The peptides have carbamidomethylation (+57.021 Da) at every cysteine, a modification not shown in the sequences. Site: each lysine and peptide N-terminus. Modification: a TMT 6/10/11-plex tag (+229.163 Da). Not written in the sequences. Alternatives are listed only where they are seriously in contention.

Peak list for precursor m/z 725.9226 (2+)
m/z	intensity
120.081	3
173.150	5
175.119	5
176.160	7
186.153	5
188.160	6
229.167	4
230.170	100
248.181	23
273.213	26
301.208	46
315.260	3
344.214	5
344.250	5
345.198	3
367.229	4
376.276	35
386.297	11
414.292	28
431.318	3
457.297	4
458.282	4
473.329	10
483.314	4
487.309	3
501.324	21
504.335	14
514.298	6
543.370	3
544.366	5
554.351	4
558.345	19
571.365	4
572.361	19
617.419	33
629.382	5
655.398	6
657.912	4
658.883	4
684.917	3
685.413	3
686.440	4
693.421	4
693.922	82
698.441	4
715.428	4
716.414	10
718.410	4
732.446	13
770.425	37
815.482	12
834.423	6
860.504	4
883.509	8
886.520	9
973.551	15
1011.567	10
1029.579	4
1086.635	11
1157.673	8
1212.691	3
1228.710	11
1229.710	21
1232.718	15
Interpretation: ALSAM[+15.9949]DLQK
ID confidence: confident
Modifications: oxidation on M5
Calculated monoisotopic mass: 1449.8267 Da
Precursor error: +2.7 ppm
Matched intensity: 71%
Bond coverage: 8 of 8
Organism: Mus musculus
Annotation:
  230.170 cleaved tag
  273.213 a(1)
  301.208 b(1)
  376.276 y(1)
  386.297 a(2)
  414.292 b(2)
  473.329 a(3)
  483.314 b(3)-H2O
  487.309 y(2)-NH3
  501.324 b(3)
  504.335 y(2)
  544.366 a(4)
  554.351 b(4)-H2O
  572.361 b(4)
  617.419 y(3)
  655.398 b(5)-CH4SO
  693.922 prec-CH4SO^2
  732.446 y(4)
  770.425 b(6)-CH4SO
  815.482 y(5)-CH4SO
  834.423 b(6)
  883.509 b(7)-CH4SO
  886.520 y(6)-CH4SO
  973.551 y(7)-CH4SO
  1011.567 b(8)-CH4SO
  1086.635 y(8)-CH4SO

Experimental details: The sample was sourced from Mus musculus. Protein cleavage by trypsin. The instrument used was Orbitrap Fusion Lumos.